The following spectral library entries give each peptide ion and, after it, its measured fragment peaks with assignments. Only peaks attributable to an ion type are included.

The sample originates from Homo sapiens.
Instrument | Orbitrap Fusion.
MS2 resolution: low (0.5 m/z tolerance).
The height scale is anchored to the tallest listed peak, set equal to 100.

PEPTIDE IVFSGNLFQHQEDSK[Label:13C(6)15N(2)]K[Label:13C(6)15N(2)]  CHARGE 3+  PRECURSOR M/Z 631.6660
155.1  15% (y1)
185.1  100% (a2)
213.1  30% (b2)
224.1  10% (b4 2+)
291.2  7% (y2)
361.1  6% (y3-NH3)
378.2  19% (y3)
493.3  6% (y4)
622.3  10% (y5)
638.4  8% (y10 2+)
724.0  17% (y12 2+)
732.3  5% (y6-H2O)
733.3  12% (y6-NH3)
750.4  14% (y6)
758.6  9% (b13 2+ or y13-H2O 2+)
767.5  32% (y13 2+)
832.1  15% (y14-H2O 2+)
841.1  47% (y14 2+)
887.4  23% (y7)
888.4  8% (y7 13C)
890.6  9% (y15 2+)
998.4  11% (y8-NH3)
999.5  6% (y8-NH3 13C)
1015.5  13% (y8)
1162.5  25% (y9)
1163.5  15% (y9 13C)
1275.6  6% (y10)
Confidence: 99%